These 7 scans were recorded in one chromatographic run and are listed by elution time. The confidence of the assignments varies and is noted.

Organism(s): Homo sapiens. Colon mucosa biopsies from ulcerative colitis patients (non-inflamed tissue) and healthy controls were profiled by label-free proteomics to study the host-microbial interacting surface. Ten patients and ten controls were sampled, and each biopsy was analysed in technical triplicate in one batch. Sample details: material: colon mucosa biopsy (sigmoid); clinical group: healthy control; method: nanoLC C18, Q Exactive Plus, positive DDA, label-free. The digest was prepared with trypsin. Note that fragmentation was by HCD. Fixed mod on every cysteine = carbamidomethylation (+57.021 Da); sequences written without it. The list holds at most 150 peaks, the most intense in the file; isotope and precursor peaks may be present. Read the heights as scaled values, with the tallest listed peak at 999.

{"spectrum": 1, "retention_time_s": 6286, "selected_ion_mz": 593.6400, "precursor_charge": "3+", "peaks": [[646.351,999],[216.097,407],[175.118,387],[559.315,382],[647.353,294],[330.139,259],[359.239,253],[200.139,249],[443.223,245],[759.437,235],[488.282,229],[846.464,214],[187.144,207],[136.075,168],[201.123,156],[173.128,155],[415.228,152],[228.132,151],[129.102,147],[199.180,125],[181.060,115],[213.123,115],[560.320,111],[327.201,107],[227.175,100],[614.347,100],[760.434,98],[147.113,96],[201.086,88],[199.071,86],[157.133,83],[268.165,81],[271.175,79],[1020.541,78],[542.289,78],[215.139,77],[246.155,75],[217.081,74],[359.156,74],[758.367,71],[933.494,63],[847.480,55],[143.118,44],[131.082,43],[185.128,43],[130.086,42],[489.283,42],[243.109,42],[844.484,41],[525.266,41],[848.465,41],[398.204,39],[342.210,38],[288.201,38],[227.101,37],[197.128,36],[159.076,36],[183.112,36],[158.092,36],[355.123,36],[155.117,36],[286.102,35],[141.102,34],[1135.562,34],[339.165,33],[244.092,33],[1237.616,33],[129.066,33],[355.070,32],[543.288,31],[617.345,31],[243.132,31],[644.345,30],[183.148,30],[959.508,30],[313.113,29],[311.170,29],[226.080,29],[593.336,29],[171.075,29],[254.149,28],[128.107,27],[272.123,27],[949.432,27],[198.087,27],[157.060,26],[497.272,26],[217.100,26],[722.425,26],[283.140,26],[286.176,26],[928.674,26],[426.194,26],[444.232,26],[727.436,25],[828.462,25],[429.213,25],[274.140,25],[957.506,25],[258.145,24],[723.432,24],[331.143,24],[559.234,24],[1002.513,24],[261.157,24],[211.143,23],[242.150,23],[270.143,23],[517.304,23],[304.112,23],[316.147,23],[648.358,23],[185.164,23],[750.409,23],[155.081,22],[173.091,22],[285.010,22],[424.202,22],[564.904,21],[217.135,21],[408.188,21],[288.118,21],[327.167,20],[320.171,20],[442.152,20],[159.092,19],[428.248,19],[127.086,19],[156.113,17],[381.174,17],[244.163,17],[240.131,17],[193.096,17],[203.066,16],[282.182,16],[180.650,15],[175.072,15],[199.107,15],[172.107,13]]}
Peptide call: SQNIVTDSSSLSAEAIR at M+1
Reliability: fairly confident
Calculated monoisotopic mass: 1776.8854 Da; Share of listed intensity explained: 68%; Residues whose order the peaks leave open: S1-Q2
Peak identities: 646.351 y6, 216.097 b2, 175.118 y1, 559.315 y5, 647.353 y6 M+1, 330.139 b3, 359.239 y3, 200.139 int. NI-CO, 443.223 b4, 759.437 y7, 488.282 y4, 846.464 y8, 201.123 int. VT, 173.128 int. VT-CO, 415.228 y8-NH3++, 228.132 int. NI, 560.320 y5 M+1, 327.201 int. NIV, 760.434 y7 M+1, 201.086 int. AE, 199.071 b2-NH3, 157.133 int. AI-CO, 271.175 y2-NH3, 1020.541 y10, 542.289 b5, 217.081 int. TD, 359.156 int. SAEA, 758.367 b7, 933.494 y9, 131.082 int. SA-CO, 185.128 int. AI, 489.283 y4 M+1, 243.109 int. QN, 525.266 b5-NH3, 342.210 y3-NH3, 288.201 y2, 159.076 int. SA, 183.112 int. VT-H2O, 158.092 y1-NH3, 286.102 int. TDS-H2O, 1135.562 y11, 543.288 b5 M+1, 313.113 b3-NH3, 272.123 int. AEA, 198.087 b2-H2O, 157.060 int. SS-H2O, 217.100 b2 M+1, 426.194 b4-NH3, 828.462 y8-H2O, 331.143 b3 M+1, 1002.513 y10-H2O, 304.112 int. TDS, 316.147 int. VTD, 648.358 y6 M+2, 173.091 int. AE-CO, 288.118 int. SAE, 428.248 int. NIVT, 203.066 int. DS, 175.072 int. SS

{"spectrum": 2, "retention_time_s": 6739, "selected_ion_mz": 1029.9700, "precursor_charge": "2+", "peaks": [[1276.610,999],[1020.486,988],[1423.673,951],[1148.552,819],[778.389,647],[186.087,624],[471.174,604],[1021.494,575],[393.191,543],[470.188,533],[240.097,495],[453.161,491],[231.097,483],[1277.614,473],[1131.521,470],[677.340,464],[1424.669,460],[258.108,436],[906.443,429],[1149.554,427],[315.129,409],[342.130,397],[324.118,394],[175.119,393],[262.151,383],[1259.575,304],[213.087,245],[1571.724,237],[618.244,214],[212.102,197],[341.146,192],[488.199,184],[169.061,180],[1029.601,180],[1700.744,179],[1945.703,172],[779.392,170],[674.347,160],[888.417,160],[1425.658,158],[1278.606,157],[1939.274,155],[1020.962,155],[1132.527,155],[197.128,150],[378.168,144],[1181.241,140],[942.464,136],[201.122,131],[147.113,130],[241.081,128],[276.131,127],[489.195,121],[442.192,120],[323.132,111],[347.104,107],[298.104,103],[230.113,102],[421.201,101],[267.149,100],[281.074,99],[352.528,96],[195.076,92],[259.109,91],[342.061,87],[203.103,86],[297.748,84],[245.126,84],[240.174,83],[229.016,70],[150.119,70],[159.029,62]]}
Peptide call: QETEFFQQNQTGNIMSR at M+1
Reliability: fairly confident
Calculated monoisotopic mass: 2056.9273 Da; Share of listed intensity explained: 71%; Residues whose order the peaks leave open: Q1-E2, T3-E4, G12-I14
Peak identities: 1276.610 y11, 1020.486 y9, 1423.673 y12, 1148.552 y10, 778.389 y7, 471.174 b4-NH3, 1021.494 y9 M+1, 393.191 y3, 470.188 b4-H2O, 240.097 b2-H2O, 231.097 int. ET, 1277.614 y11 M+1, 1131.521 y10-NH3, 677.340 y6, 1424.669 y12 M+1, 258.108 b2, 906.443 y8, 1149.554 y10 M+1, 342.130 b3-NH3, 175.119 y1, 262.151 y2, 1259.575 y11-NH3, 213.087 int. ET-H2O, 618.244 b5-NH3, 341.146 b3-H2O, 488.199 b4, 779.392 y7 M+1, 1278.606 y11 M+2, 1020.962 precursor-NH3++, 1132.527 y10-NH3 M+1, 378.168 int. TEF, 241.081 b2-NH3, 276.131 int. FQ, 230.113 a2, 259.109 b2 M+1, 203.103 int. ET-CO, 245.126 y2-NH3

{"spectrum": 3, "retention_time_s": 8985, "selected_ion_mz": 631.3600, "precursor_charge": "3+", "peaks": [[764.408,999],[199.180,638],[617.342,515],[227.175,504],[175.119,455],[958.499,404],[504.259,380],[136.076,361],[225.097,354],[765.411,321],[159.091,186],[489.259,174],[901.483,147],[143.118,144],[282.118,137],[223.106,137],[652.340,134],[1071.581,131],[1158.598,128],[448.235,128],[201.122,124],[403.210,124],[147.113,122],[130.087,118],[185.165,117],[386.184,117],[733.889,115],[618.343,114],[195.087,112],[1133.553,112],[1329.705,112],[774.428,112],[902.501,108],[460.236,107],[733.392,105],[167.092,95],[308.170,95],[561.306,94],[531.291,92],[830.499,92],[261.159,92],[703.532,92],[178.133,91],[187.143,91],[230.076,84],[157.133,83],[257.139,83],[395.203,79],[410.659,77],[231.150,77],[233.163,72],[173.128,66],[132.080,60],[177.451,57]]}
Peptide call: LLISHGLSLGHFLTPMR
Reliability: confident
Calculated monoisotopic mass: 1891.0502 Da; Share of listed intensity explained: 66%; Residues whose order the peaks leave open: I3-S4, H5-L7, P15-M16
Peak identities: 764.408 y6, 199.180 a2, 617.342 y5, 227.175 b2, 175.119 y1, 958.499 y8, 504.259 y4, 225.097 int. SH, 765.411 y6 M+1, 901.483 y7, 282.118 int. SHG, 1071.581 y9, 1158.598 y10, 201.122 int. IS, 403.210 y3, 386.184 y3-NH3, 733.889 y13++ M+1, 618.343 y5 M+1, 195.087 int. HG, 733.392 y13++, 167.092 int. HG-CO, 308.170 int. HGL, 261.159 int. FL, 395.203 int. ISHG, 233.163 int. FL-CO, 173.128 int. IS-CO

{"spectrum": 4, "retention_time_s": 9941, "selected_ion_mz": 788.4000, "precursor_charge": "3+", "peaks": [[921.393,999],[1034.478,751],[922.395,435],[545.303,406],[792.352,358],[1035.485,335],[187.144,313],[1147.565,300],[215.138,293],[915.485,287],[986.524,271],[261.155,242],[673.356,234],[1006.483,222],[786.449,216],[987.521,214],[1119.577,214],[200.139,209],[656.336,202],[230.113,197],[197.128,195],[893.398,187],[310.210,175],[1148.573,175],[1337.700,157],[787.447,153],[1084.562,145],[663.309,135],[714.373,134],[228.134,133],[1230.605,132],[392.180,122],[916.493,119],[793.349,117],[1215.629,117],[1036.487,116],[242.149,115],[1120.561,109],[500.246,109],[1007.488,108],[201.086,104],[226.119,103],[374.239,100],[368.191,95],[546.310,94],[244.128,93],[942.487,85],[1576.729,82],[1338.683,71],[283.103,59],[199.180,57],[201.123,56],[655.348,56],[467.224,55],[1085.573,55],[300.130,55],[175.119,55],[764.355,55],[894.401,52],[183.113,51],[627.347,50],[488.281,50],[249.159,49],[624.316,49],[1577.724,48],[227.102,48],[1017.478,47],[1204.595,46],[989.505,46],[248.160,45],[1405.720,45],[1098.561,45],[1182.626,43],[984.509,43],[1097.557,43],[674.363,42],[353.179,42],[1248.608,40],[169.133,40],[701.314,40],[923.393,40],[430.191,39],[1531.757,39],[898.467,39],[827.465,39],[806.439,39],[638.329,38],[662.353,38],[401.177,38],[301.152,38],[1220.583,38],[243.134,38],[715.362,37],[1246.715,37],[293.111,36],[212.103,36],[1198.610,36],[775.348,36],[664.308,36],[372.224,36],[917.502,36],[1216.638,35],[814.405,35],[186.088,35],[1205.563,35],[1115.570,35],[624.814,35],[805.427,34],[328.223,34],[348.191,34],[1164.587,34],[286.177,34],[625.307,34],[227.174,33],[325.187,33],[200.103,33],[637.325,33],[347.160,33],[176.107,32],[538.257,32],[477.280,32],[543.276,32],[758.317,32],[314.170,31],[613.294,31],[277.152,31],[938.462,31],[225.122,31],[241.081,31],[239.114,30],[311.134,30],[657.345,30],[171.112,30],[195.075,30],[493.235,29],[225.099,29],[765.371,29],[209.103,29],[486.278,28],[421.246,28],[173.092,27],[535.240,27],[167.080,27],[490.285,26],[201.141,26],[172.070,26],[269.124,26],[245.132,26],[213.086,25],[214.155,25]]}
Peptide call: ERDVYEELLTQAEIQGNINK at M+1
Reliability: fairly confident
Calculated monoisotopic mass: 2361.1812 Da; Share of listed intensity explained: 74%; Residues whose order the peaks leave open: E1-D3, N19-K20
Peak identities: 921.393 b7, 1034.478 b8, 922.395 b7 M+1, 545.303 y5, 792.352 b6, 1035.485 b8 M+1, 187.144 int. LT-CO, 1147.565 b9, 215.138 int. LT, 915.485 y8, 986.524 y9, 261.155 y2, 673.356 y6, 1006.483 a8, 786.449 y7, 987.521 y9 M+1, 200.139 int. NI-CO, 656.336 y6-NH3, 230.113 int. TQ, 197.128 int. LT-H2O, 893.398 a7, 310.210 int. LLT-H2O, 1148.573 b9 M+1, 787.447 y7 M+1, 663.309 b5, 228.134 int. NI, 1230.605 b10-H2O, 392.180 int. VYE, 916.493 y8 M+1, 793.349 b6 M+1, 1215.629 y11, 1036.487 b8 M+2, 242.149 int. IQ, 500.246 b4, 1007.488 a8 M+1, 201.086 int. AE, 374.239 y3, 546.310 y5 M+1, 244.128 y2-NH3, 199.180 int. LL-CO, 300.130 int. QGN, 764.355 a6, 894.401 a7 M+1, 488.281 y4, 1098.561 y10-NH3 M+1, 1097.557 y10-NH3, 674.363 y6 M+1, 1248.608 b10, 923.393 b7 M+2, 430.191 int. TQAE, 898.467 y8-NH3, 401.177 b3, 301.152 int. TQA, 243.134 int. EL, 293.111 int. YE, 212.103 int. TQ-H2O, 1198.610 y11-NH3, 664.308 b5 M+1, 917.502 y8 M+2, 1216.638 y11 M+1, 186.088 int. QG, 328.223 int. LLT, 227.174 int. LL, 200.103 int. QA, 314.170 int. AEI, 225.122 int. EL-H2O, 657.345 y6-NH3 M+1, 173.092 int. AE-CO, 535.240 int. YEEL, 201.141 int. NI-CO M+1, 172.070 int. GN, 269.124 b2-NH3, 245.132 y2-NH3 M+1, 214.155 int. IQ-CO

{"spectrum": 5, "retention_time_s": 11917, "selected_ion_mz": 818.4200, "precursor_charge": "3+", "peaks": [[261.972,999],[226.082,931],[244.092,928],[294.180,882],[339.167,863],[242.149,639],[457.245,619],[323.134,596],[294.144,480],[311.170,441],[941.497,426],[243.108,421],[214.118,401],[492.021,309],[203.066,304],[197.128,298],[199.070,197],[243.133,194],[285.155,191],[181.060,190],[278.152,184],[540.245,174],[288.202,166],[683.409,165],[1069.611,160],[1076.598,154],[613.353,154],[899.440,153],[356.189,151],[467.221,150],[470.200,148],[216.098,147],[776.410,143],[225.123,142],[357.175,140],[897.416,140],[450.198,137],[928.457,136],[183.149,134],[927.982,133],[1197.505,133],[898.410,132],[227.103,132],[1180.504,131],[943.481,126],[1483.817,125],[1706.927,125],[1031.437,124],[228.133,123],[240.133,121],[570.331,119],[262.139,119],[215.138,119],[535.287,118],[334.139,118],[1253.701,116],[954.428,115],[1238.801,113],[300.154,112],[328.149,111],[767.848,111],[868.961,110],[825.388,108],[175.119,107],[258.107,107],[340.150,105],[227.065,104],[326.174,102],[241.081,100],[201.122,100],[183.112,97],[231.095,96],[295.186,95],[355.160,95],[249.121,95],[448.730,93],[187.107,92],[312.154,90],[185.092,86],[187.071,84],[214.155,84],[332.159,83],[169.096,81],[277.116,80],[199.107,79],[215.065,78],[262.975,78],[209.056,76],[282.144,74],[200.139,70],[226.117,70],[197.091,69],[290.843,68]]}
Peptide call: ENLQLN(+0.98)QETEAIKEELLYFK
Reliability: tentative
Not ruled out: ENLQLNQETEAIKEELLYFK at M+1 - doubtful; ENLQLNQ(+0.98)ETEAIKEELLYFK - doubtful
Peak identities (first sequence): 226.082 b2-H2O, 244.092 b2, 294.180 y2, 339.167 b3-H2O, 457.245 y3, 941.497 y7, 683.409 y5, 1069.611 y8, 356.189 int. NLQ, 467.221 b4-H2O, 216.098 a2, 357.175 b3, 928.457 y15++, 1483.817 y12, 570.331 y4, 1253.701 y10, 340.150 b3-NH3, 227.065 b2-NH3, 295.186 y2 M+1

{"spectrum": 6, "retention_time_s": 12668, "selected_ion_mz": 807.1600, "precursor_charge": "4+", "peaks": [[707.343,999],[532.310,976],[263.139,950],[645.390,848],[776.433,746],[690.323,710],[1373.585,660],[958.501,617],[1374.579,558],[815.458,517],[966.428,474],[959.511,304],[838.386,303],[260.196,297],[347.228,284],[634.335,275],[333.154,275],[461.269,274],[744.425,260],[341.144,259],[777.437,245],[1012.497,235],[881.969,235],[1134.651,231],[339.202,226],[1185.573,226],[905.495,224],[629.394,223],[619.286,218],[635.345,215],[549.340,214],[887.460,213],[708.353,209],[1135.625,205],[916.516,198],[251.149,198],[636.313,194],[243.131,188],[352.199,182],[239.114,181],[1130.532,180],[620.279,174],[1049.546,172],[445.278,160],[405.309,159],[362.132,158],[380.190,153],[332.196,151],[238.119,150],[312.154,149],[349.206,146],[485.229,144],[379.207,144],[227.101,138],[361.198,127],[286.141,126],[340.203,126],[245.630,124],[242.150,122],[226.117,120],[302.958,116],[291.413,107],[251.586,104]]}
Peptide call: QLHEQAMQFGQLLTHLDTTQQMIANSLK at M+1
Reliability: fairly confident
Calculated monoisotopic mass: 3223.6118 Da; Share of listed intensity explained: 42%; Residues whose order the peaks leave open: Q1-L2, E4-Q5, Q8-Q21, L27-K28
Peak identities: 707.343 b6, 532.310 y5, 645.390 y6, 776.433 y7, 690.323 b6-NH3, 838.386 b7, 260.196 y2, 347.228 y3, 333.154 int. QFG, 461.269 y4, 777.437 y7 M+1, 619.286 b5-NH3, 887.460 y8-NH3, 251.149 int. LH, 636.313 b5, 352.199 int. LTH, 239.114 int. TH, 380.190 int. LHE, 379.207 b3, 361.198 b3-H2O, 242.150 b2
Apparently also in the isolation window: KKEPVGDDESVPENVLSFDDLTADALANLK/4 at m/z 808.16, with 445.278 y4, 629.394 y6, 744.425 y7, 815.458 y8

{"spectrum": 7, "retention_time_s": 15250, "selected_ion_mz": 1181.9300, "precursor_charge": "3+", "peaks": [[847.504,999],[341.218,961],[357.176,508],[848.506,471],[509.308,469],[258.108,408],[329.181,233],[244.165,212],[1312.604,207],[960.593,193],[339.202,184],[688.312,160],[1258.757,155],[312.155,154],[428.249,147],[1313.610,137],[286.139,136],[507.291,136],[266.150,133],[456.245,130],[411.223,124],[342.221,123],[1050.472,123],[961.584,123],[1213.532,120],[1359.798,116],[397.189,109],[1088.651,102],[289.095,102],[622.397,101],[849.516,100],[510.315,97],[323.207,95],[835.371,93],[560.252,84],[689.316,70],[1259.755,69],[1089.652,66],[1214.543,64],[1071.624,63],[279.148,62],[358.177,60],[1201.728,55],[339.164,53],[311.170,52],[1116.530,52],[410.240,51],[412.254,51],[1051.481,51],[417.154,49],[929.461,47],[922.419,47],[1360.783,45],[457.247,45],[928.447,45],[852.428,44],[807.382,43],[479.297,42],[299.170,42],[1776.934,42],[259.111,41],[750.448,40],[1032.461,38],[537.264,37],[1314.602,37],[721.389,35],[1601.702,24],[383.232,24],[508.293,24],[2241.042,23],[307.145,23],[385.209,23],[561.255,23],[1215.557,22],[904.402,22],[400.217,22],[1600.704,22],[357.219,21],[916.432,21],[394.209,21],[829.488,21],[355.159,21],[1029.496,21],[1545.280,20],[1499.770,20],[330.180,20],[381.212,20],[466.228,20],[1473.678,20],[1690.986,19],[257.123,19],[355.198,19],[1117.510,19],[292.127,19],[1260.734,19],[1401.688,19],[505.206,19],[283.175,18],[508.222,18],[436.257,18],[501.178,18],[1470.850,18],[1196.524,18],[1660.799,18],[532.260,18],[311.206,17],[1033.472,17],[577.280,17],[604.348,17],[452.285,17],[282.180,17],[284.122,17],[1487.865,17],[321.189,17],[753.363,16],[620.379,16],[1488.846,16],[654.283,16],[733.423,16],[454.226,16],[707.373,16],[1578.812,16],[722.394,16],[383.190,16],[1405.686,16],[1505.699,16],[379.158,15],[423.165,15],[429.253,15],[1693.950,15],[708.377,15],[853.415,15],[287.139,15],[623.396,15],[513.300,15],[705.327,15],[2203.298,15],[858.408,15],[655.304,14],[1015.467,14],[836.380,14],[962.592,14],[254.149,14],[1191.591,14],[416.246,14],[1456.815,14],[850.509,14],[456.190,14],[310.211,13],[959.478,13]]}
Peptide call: AGEVVPPAMYQFSQYVCQQ(+0.98)TGLQIPQLPAPPK
Reliability: tentative
Not ruled out: AGEVVPPAMYQFSQYVCQ(+0.98)QTGLQIPQLPAPPK - doubtful; AGEVVPPAMYQFSQYVCQQTGLQIPQLPAPPK at M+1 - doubtful
Peak identities (first sequence): 847.504 y8, 341.218 y3, 357.176 b4, 848.506 y8 M+1, 509.308 y5, 258.108 b3, 329.181 a4, 244.165 y2, 960.593 y9, 339.202 int. QIP, 688.312 int. PPAMYQ, 1258.757 y12, 428.249 a5, 286.139 int. GEV, 507.291 int. PQLPA, 266.150 int. PPA, 456.245 b5, 342.221 y3 M+1, 1359.798 y13, 397.189 int. PPAM, 1088.651 y10, 289.095 int. CQ, 622.397 y6, 849.516 y8 M+2, 510.315 y5 M+1, 323.207 y3-H2O, 560.252 int. PPAMY, 689.316 int. PPAMYQ M+1, 1259.755 y12 M+1, 1089.652 y10 M+1, 1071.624 y10-NH3, 358.177 b4 M+1, 1201.728 y11, 339.164 b4-H2O, 410.240 int. QLPA, 412.254 y4, 457.247 b5 M+1, 852.428 b9, 299.170 int. GLQ, 1776.934 y16, 259.111 b3 M+1, 750.448 y7, 721.389 b8, 508.293 int. PQLPA M+1, 385.209 int. GEVV, 561.255 int. PPAMY M+1, 400.217 int. TGLQ, 330.180 a4 M+1, 292.127 int. YQ, 436.257 int. PQLP, 604.348 int. PQLPAP, 452.285 int. LQIP, 282.180 int. LPA, 1488.846 y14, 733.423 y7-NH3, 722.394 b8 M+1, 1505.699 b14, 379.158 int. SQY, 429.253 a5 M+1, 623.396 y6 M+1